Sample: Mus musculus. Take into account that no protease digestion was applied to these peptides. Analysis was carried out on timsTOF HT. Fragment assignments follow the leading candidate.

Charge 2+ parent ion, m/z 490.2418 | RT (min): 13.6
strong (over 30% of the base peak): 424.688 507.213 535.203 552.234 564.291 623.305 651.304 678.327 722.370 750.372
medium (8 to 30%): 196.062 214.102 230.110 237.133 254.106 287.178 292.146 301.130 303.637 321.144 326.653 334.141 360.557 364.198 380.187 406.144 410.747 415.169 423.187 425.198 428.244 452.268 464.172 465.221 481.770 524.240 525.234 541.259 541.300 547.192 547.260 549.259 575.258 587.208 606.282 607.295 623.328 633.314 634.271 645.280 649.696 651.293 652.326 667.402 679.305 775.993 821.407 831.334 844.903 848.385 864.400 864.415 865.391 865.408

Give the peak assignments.
y2 +NP 230.110, y4 +VV 428.244, b2 +WN 301.130, b3 +N 415.169, b4 +H 552.234, b5 +V 651.304, b6 +V 750.372, b7 +N 864.415, b4-17 535.203, b5-17 634.271, a4 524.240, a5 623.305, int NNHV 465.221

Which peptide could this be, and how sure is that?
WNNHVVNP - 0.99